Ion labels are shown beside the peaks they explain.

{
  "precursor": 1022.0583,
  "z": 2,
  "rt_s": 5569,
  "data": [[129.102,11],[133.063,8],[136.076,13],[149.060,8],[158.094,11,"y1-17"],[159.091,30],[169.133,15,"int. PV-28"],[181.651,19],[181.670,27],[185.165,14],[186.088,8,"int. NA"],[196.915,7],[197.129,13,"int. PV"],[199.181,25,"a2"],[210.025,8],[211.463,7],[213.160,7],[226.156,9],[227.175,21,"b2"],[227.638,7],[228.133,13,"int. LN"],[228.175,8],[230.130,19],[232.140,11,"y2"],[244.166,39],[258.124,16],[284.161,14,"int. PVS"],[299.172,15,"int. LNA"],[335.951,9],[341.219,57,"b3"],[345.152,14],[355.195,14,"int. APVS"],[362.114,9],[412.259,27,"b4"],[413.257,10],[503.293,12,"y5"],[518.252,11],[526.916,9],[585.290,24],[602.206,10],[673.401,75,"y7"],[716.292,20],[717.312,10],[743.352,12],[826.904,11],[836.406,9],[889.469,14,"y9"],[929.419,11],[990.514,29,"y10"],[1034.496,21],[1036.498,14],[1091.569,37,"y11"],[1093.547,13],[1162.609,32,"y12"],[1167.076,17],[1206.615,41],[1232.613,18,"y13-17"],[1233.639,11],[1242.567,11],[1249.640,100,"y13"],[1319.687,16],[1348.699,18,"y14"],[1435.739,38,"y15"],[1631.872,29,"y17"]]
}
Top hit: LLNAPVSVSATTTDGLGLTGR
Posterior probability: 0.99
Modifications: none | Chemical formula: C87H151N25O31 | Mass error: +0.6 ppm | Explained intensity: 53% | Backbone bonds with an ion: 13 of 20 | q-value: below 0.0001 | From protein: 2-C-methyl-D-erythritol 2,4-cyclodiphosphate synthase (ispF, P9WKG5) | Position in protein: 123-143 | Protein's organism: Mycobacterium tuberculosis | Observed mass: 2042.102 Da

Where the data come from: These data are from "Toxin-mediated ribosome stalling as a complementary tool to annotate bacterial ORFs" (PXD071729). Sample from Mycobacterium tuberculosis H37Rv. The proteins had been digested by trypsin. Acquisition instrument: Orbitrap Eclipse.